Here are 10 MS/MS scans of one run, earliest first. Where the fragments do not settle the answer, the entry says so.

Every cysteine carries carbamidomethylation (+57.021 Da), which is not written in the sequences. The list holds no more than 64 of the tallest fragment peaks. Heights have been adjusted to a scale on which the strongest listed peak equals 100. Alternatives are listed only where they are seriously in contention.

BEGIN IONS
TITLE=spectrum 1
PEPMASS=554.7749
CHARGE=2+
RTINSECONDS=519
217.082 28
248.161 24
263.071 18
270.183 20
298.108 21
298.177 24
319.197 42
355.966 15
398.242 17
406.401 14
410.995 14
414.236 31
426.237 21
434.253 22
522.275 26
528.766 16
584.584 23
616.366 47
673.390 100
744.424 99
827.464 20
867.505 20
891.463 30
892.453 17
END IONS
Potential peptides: {"TDM(ox)AGPK(lac)ATK with an M+1 precursor": "fairly high, 90%"}
Explained intensity: 70%
Stretches of unproven order: T1-D2, P6-K7, T9-K10
Fragment annotation:
m/z 217.082: b2
m/z 248.161: y2
m/z 263.071: int(DM(ox))
m/z 270.183: int(PK(lac)-CO)
m/z 298.177: int(PK(lac))
m/z 319.197: y3
m/z 426.237: int(AGPK(lac))
m/z 522.275: precursor-CH4SO++
m/z 616.366: y5
m/z 673.390: y6
m/z 744.424: y7
m/z 827.464: y8-CH4SO
m/z 891.463: y8

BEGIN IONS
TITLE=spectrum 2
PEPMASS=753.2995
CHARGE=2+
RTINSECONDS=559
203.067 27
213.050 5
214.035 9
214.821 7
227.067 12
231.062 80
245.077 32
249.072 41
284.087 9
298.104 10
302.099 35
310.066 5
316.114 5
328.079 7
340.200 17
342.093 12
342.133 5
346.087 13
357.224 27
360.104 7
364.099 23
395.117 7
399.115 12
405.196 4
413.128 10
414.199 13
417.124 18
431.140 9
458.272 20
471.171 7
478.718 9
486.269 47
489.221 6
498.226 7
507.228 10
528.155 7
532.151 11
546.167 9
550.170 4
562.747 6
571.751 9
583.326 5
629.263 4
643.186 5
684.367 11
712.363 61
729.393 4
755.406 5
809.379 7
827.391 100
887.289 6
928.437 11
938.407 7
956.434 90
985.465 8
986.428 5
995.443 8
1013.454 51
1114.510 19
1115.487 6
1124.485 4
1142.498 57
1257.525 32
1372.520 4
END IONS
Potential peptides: {"K(lac)REPEDEGEDDD": "medium, 70%"}
Fragment annotation:
m/z 227.067: int(ED-H2O)
m/z 231.062: y2-H2O
m/z 245.077: int(ED)
m/z 249.072: y2
m/z 284.087: int(DEG-H2O)
m/z 298.104: int(EGE-H2O)
m/z 302.099: int(DEG)
m/z 316.114: int(EGE)
m/z 340.200: b2-NH3
m/z 342.093: int(EDD-H2O)
m/z 346.087: y3-H2O
m/z 357.224: b2
m/z 360.104: int(EDD)
m/z 364.099: y3
m/z 405.196: b6-H2O++
m/z 414.199: b6++
m/z 417.124: int(GEDD)
m/z 431.140: int(EDEG)
m/z 458.272: a3
m/z 471.171: int(EPED)
m/z 478.718: b7++
m/z 486.269: b3
m/z 498.226: b8-H2O++
m/z 507.228: b8++
m/z 532.151: y5-H2O
m/z 562.747: b9-H2O++
m/z 571.751: b9++
m/z 583.326: b4
m/z 629.263: b10++
m/z 684.367: a5
m/z 712.363: b5
m/z 809.379: b6-H2O
m/z 827.391: b6
m/z 928.437: a7
m/z 956.434: b7
m/z 985.465: a8
m/z 995.443: b8-H2O
m/z 1013.454: b8
m/z 1114.510: a9
m/z 1124.485: b9-H2O
m/z 1142.498: b9
m/z 1257.525: b10

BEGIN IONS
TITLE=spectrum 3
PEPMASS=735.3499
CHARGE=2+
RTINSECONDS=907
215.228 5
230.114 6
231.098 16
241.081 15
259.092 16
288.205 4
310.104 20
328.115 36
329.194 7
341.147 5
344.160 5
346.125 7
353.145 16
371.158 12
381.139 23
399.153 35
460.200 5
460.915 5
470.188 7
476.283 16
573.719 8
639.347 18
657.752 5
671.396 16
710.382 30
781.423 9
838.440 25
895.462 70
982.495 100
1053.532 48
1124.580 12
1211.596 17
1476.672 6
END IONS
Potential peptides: {"EESAASGGAAYTK(lac)R": "medium, 75%"}
Fragment annotation:
m/z 230.114: int(SAA)
m/z 231.098: a2
m/z 241.081: b2-H2O
m/z 259.092: b2
m/z 328.115: b3-H2O
m/z 346.125: b3
m/z 399.153: b4-H2O
m/z 470.188: b5-H2O
m/z 476.283: y3
m/z 639.347: y4
m/z 710.382: y5
m/z 781.423: y6
m/z 838.440: y7
m/z 895.462: y8
m/z 982.495: y9
m/z 1053.532: y10
m/z 1124.580: y11
m/z 1211.596: y12

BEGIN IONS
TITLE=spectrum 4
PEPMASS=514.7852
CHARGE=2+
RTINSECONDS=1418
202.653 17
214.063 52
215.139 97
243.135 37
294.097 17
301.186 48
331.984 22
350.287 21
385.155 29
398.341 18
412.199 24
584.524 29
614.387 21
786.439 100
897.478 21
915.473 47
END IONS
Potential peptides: {"LEGDLK(lac)GPK": "very low, 35%", "IEGDLK(lac)GPK": "very low, 35%"}
Fragment annotation for the leading candidate:
m/z 215.139: a2
m/z 243.135: b2
m/z 301.186: y3
m/z 614.387: y5
m/z 786.439: y7
m/z 897.478: y8-H2O
m/z 915.473: y8

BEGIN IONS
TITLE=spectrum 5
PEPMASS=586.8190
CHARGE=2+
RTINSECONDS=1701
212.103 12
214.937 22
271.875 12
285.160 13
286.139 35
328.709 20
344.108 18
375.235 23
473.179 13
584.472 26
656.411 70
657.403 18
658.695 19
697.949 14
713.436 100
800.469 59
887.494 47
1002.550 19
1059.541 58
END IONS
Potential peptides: {"LGDSSGPALK(lac)R": "medium, 75%"}
Fragment annotation:
m/z 286.139: b3
m/z 328.709: y5++
m/z 375.235: y2
m/z 656.411: y5
m/z 713.436: y6
m/z 800.469: y7
m/z 887.494: y8
m/z 1059.541: y10

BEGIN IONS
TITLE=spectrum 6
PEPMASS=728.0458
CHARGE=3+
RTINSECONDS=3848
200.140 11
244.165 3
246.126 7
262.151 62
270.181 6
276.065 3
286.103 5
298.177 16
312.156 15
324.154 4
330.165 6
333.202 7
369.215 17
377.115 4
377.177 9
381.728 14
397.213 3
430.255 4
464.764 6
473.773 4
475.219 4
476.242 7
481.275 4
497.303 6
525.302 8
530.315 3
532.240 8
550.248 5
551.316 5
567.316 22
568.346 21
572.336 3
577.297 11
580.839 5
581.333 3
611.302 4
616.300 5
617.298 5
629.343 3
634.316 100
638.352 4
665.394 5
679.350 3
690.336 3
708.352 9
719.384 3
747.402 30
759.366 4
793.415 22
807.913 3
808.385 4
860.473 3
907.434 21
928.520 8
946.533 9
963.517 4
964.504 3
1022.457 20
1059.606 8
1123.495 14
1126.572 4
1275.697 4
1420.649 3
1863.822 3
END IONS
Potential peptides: {"AKPK(lac)APPPSLTDCIGTVDSR": "medium, 80%", "AK(lac)PKAPPPSLTDCIGTVDSR": "very low, 5%"}
Fragment annotation for the leading candidate:
m/z 200.140: b2
m/z 262.151: y2
m/z 270.181: int(PK(lac)-CO)
m/z 276.065: int(DC)
m/z 298.177: int(PK(lac))
m/z 312.156: int(LTD-H2O)
m/z 330.165: int(LTD)
m/z 333.202: b6++
m/z 369.215: int(PK(lac)A)
m/z 377.115: int(TDC)
m/z 377.177: y3
m/z 381.728: b7++
m/z 430.255: b8++
m/z 464.764: b9-H2O++
m/z 473.773: b9++
m/z 476.242: y4
m/z 497.303: b4
m/z 530.315: b10++
m/z 551.316: b5-NH3
m/z 568.346: b5
m/z 577.297: y5
m/z 580.839: b11++
m/z 611.302: int(PPSLTD)
m/z 616.300: y6-H2O
m/z 617.298: y6-NH3
m/z 629.343: b12-H2O++
m/z 634.316: y6
m/z 638.352: b12++
m/z 665.394: b6
m/z 747.402: y7
m/z 759.366: y14++
m/z 907.434: y8
m/z 928.520: b9-H2O
m/z 946.533: b9
m/z 1022.457: y9
m/z 1059.606: b10
m/z 1123.495: y10
m/z 1275.697: b12
m/z 1420.649: y13

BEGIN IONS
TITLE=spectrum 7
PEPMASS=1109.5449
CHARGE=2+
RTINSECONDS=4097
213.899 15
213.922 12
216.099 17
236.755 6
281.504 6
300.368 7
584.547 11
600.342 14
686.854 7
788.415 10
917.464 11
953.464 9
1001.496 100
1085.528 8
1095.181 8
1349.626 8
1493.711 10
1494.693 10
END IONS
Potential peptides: {"TNPPGGK(lac)GSGIFDESTPVQTR with an M+1 precursor": "low, 40%"}
Fragment annotation:
m/z 216.099: b2
m/z 600.342: y5
m/z 788.415: y7
m/z 917.464: y8
m/z 1001.496: y19++
m/z 1493.711: y14

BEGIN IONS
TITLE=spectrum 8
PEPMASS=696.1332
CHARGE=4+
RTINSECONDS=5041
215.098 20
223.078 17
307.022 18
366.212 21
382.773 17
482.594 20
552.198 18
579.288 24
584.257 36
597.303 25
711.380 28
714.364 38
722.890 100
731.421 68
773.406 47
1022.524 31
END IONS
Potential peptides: {"HLSASTPK(lac)AGVLTPPDLGPHPPPPAPR with an M+2 precursor": "low, 40%"}
Fragment annotation:
m/z 366.212: y7++
m/z 579.288: b6-H2O
m/z 597.303: b6
m/z 714.364: y14-NH3++
m/z 722.890: y14++
m/z 731.421: y7
m/z 773.406: y15++
m/z 1022.524: b10

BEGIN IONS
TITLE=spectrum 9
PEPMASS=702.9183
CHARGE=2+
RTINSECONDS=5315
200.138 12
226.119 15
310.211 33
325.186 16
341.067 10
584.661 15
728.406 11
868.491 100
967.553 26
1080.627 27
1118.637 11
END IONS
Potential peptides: {"GAPVIVPELGK(lac)PR": "very low, 35%"}
Fragment annotation:
m/z 226.119: b3
m/z 310.211: int(PVI)
m/z 325.186: b4
m/z 868.491: y7
m/z 967.553: y8
m/z 1080.627: y9

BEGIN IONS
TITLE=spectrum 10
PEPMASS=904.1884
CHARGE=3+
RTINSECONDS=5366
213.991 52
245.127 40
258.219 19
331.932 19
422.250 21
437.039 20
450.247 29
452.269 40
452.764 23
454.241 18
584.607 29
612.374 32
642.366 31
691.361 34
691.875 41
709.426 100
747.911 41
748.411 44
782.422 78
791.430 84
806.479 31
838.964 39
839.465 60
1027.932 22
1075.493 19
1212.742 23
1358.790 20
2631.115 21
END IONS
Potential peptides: {"GALAHPGRPPPTSAALSLLPPPPPAKK(lac)": "very low, 20%", "GALAHPGRPPPTSAALSLLPPPPPAK(lac)K": "very low, 15%"}
Fragment annotation for the leading candidate:
m/z 422.250: a5
m/z 450.247: b5
m/z 452.269: y8++
m/z 612.374: y5
m/z 709.426: y6
m/z 747.911: b16++
m/z 748.411: b16++ M+1
m/z 782.422: b17-H2O++
m/z 791.430: b17++
m/z 806.479: y7
m/z 838.964: b18-H2O++
m/z 839.465: b9-H2O

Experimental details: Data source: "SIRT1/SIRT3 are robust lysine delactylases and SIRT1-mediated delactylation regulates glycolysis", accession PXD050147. Sample organism: Homo sapiens. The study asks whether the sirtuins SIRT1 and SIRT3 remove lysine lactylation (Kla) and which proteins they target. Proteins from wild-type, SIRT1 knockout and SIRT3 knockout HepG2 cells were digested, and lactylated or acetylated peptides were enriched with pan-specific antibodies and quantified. HepG2 cell lysates were digested in solution with trypsin. Peptides were enriched with pan anti-Kla or pan anti-Kac antibody beads in NETN buffer, eluted with 0.1% TFA, and analysed label-free on a Q Exactive HF. Sample conditions: strain: HepG2; material: cells; health: hepatoblastoma; genotype: SIRT1 knockout; extract: lysine lactylation peptide enrichment (pan anti-Kla). The digesting enzyme was trypsin. Spectra were recorded on Q Exactive HF using HCD fragmentation.